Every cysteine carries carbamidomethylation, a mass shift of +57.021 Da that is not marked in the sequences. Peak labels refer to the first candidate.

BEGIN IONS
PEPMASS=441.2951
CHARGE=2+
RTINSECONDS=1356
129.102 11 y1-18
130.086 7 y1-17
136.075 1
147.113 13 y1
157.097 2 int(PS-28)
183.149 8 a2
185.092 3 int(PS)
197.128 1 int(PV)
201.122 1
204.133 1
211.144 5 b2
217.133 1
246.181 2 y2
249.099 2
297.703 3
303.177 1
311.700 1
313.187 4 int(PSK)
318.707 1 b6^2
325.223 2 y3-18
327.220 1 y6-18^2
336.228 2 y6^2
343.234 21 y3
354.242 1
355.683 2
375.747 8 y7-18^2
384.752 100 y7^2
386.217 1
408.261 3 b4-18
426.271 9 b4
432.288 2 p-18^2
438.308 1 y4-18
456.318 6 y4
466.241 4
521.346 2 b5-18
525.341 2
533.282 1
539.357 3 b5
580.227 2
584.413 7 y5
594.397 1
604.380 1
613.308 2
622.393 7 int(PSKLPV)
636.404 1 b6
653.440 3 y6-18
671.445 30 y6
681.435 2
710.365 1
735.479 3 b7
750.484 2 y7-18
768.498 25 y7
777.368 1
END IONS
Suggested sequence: LPSKLPVK
Certainty: confident
Other possibilities: nothing close
Elemental formula: C42H76N10O10
Bonds covered: 7 of 7
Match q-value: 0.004
Precursor neutral mass: 880.576 Da

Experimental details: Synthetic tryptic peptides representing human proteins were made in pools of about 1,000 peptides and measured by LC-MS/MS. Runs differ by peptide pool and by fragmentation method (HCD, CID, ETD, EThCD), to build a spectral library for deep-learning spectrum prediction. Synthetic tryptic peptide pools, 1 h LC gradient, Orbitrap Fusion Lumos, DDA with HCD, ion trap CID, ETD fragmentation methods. Experimental condition: run type: standard; material: synthetic tryptic peptide pool. The fragmentation method was HCD. Origin: chemical peptide synthesis.